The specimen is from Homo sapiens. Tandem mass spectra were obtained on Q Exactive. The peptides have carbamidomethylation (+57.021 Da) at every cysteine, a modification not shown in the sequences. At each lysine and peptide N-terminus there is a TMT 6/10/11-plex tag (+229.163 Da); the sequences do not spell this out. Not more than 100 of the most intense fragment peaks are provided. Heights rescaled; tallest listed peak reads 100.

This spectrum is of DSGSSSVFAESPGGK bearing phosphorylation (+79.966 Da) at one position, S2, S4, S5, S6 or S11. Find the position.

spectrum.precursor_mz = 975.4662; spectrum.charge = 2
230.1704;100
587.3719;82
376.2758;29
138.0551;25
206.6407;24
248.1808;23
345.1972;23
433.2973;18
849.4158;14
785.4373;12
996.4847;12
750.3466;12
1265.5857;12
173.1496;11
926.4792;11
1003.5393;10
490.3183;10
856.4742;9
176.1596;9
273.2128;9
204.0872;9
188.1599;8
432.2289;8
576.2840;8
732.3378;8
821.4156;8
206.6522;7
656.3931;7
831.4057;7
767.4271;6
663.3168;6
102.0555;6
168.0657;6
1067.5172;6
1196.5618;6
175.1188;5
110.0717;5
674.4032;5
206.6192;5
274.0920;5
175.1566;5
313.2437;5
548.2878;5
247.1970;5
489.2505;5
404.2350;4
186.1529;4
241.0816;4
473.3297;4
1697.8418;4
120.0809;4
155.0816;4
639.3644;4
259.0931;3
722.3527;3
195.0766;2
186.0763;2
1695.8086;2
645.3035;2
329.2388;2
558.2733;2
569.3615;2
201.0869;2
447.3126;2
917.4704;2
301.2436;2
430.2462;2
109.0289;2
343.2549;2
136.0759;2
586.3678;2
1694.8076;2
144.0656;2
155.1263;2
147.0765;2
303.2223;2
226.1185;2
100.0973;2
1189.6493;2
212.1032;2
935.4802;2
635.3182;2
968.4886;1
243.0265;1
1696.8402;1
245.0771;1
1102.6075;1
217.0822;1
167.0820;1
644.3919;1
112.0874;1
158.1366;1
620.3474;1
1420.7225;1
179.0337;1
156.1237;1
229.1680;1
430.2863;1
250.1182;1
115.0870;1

Position of the modification: S11. Written out: DSGSSSVFAES[Phospho]PGGK. What is seen for b6+ at 750.3466, b7+ at 849.4158 and b8+ at 996.4847 fits S11 and does not fit S6. Placement on S11 fits b6+ at 750.3466, b7+ at 849.4158 and b8+ at 996.4847; placement on S5 does not. The modification must be on S11, not on S4, to fit b6+ at 750.3466, b7+ at 849.4158 and b8+ at 996.4847.

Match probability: 99%
Peak assignments: [(102.06, "immonium E"), (120.08, "immonium F"), (155.08, "PG internal"), (201.09, "AE internal"), (212.10, "PGG internal"), (230.17, "tag ion"), (345.20, "b1+"), (376.28, "y1+"), (404.24, "a2+"), (432.23, "b2+"), (433.30, "y2+"), (489.25, "b3+"), (490.32, "y3+"), (548.29, "a4+"), (558.27, "b4-H2O+"), (569.36, "y4-H2O+"), (576.28, "b4+"), (587.37, "y4+"), (635.32, "a5+"), (645.30, "b5-H2O+"), (656.39, "y5-H3PO4+"), (663.32, "b5+"), (722.35, "a6+"), (732.34, "b6-H2O+"), (750.35, "b6+"), (785.44, "y6-H3PO4+"), (821.42, "a7+"), (831.41, "b7-H2O+"), (849.42, "b7+"), (856.47, "y7-H3PO4+"), (926.48, "p-H3PO4++"), (968.49, "a8+"), (996.48, "b8+"), (1003.54, "y8-H3PO4+"), (1067.52, "b9+"), (1102.61, "y9-H3PO4+"), (1189.65, "y10-H3PO4+"), (1196.56, "b10+"), (1265.59, "b11-H3PO4+"), (1420.72, "y13-H3PO4+")]